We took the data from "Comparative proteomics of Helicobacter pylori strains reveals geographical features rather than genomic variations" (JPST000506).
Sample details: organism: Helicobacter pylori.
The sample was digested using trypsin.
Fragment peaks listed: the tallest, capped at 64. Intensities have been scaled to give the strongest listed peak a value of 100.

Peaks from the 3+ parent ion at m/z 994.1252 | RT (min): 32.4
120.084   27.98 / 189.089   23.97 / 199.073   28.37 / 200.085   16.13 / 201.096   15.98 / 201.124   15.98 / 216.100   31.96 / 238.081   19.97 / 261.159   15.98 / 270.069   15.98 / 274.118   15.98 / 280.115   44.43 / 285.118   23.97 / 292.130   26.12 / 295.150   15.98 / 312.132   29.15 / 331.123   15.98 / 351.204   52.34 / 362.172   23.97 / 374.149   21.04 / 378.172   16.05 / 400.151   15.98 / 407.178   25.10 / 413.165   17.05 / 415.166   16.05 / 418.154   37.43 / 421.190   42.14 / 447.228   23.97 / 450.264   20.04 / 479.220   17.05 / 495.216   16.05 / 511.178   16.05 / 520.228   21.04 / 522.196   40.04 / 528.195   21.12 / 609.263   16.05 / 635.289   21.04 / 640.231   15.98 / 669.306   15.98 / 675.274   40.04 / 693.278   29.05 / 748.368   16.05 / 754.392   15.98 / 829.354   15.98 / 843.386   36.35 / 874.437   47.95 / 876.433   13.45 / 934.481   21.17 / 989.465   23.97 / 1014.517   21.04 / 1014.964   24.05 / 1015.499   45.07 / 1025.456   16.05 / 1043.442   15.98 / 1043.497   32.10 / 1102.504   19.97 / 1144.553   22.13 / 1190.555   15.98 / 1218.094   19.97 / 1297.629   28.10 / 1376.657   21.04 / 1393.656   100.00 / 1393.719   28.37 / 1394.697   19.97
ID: DTGGSQFFLC[Carbamidomethyl]FVDLPH[Carbamidomethyl]LDGEHTVFGK (confidence 0.40)
Neutral mass: 2979.354 Da
Fragment ions:
1393.656	y12
351.204	y3
874.437	y8
421.190	int FLC[Carbamidomethyl]
522.196	int C[Carbamidomethyl]FVD
675.274	b7-H2O
418.154	b5
693.278	b7
199.073	b2-H2O
189.089	a2
362.172	int FVD
989.465	y9
1144.553	y19^2+
934.481	y16^2+
528.195	b6-H2O
1376.657	y12-NH3
450.264	y4
1218.094	y20^2+
331.123	b4
400.151	b5-H2O